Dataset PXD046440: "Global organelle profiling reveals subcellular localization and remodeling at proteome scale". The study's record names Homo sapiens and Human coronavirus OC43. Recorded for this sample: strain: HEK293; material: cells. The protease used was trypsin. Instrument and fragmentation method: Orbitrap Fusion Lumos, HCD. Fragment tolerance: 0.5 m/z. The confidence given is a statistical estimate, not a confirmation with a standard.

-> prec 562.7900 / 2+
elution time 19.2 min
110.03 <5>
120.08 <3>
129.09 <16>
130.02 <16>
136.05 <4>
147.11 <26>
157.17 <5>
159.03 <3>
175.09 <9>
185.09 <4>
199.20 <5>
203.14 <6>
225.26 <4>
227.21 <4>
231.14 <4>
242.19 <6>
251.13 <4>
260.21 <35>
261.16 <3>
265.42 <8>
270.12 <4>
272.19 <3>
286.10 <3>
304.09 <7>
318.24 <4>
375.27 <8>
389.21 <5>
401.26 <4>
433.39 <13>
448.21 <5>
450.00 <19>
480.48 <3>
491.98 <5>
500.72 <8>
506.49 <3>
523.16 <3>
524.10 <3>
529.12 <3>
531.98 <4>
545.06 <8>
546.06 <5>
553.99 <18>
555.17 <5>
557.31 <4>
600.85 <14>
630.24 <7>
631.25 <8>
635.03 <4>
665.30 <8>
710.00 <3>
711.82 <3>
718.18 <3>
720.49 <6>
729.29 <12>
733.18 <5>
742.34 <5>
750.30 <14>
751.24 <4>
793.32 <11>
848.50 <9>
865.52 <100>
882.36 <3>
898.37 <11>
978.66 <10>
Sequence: KMVM(ox)ETIEK (0.35); alternatively HLAQASQELQ (0.35); alternatively none of these (0.30)
More than one sequence is compatible with the scan.
Observed mass: 1123.565 Da
Fragment ions under the best match:
ion	m/z
y1-H2O+	129.09
y1-NH3+	130.02
y1+	147.11
b2-H2O+	242.19
b2+	260.21
y3+	389.21
y7++	433.39
b4+	506.49
precursor-H2O++	553.99
y7-NH3+	848.50
y7+	865.52
b8+	978.66